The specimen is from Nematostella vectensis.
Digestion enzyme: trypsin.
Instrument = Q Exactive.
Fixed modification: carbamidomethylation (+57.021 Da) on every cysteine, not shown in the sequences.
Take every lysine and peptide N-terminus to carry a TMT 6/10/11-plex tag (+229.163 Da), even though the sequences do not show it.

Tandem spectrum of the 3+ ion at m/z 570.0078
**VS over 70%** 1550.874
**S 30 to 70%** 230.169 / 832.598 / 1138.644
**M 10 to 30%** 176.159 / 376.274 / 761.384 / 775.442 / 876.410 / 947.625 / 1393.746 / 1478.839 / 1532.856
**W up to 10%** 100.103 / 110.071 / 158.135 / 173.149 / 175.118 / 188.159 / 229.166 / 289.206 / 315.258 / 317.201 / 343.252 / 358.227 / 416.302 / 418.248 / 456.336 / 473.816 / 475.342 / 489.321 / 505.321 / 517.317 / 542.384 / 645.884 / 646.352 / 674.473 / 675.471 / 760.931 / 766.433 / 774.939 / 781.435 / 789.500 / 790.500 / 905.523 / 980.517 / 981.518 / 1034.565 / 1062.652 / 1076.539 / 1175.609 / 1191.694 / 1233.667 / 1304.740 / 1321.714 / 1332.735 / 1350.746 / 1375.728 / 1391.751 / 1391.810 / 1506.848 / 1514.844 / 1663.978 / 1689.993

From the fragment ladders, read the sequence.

The precursor has m/z 570.0078 and charge 3+, which gives a neutral mass of 1707.002 Da.

Beginning at water plus a proton (19.018), read the y ions from the C-terminus:
y1 376.274: +357.256 = K(+229.16)
y2 475.342: +99.068 = V
y3 832.598: +357.256 = K(+229.16)
y4 947.625: +115.027 = D
y5 1062.652: +115.027 = D
y6 1191.694: +129.042 = E
y8 1391.810: +200.116 = possibly L/I + S, or T + V (order not shown)
Last y ion to MH+: 316.20 = S with the terminal +229.16

The b ions, taken from the N-terminus, build up from a proton (1.007):
b1 317.201: +316.194 = S with the terminal +229.16
b2 418.248: +101.047 = T
b3 517.317: +99.069 = V
b4 646.352: +129.035 = E
b5 761.384: +115.032 = D
b6 876.410: +115.026 = D
b7 1233.667: +357.257 = K(+229.16)
b8 1332.735: +99.068 = V
End of the b ladder to MH+ - H2O: 357.26 = K(+229.16)

Answer: the peptide is STVEDDKVK, with calculated mass 1707.002 Da.

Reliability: very strong
Peak assignments: tag ion = 230.17 | y3 = 832.60 | y4 = 947.63 | y1 = 376.27 | b5 = 761.38 | b6 = 876.41 | y5 = 1062.65 | b1 = 317.20 | y8 = 1391.81 | y2 = 475.34 | b2 = 418.25 | y6 = 1191.69 | b7 = 1233.67 | b8 = 1332.74 | y7 2+ = 645.88 | b4 = 646.35 | b3 = 517.32 | a8 = 1304.74 | a1 = 289.21 | a3 = 489.32